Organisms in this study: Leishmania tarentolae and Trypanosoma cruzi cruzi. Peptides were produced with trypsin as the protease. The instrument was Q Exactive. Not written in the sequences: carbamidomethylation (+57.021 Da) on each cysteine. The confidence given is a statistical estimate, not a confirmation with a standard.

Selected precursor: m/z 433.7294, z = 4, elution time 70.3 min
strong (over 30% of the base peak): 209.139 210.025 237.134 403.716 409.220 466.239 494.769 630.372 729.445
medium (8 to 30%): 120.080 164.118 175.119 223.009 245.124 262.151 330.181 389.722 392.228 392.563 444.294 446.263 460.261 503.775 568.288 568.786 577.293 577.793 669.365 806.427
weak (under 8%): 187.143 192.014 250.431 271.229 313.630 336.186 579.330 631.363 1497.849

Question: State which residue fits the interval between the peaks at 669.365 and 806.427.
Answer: Peak-to-peak difference 137.062; matches histidine (H), residue mass 137.059.

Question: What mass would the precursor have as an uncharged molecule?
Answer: From (m/z − 1.00728) × 4 we get 1730.888 Da.

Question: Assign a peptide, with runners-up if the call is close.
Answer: VERVGQHISM[+15.9949]IGFSR - 0.99

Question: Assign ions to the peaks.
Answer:
175.119	y1
262.151	y2
409.220	y3
466.239	y4
579.330	y5
669.365	b6
806.427	b7
403.716	b7^2+
460.261	b8^2+
503.775	b9^2+
336.186	b9^3+
577.293	b10^2+
245.124	y2-17
494.769	b9-18^2+
568.288	b10-18^2+
120.080	immonium F
568.786	b10-18^2+ M+1
577.793	b10^2+ M+1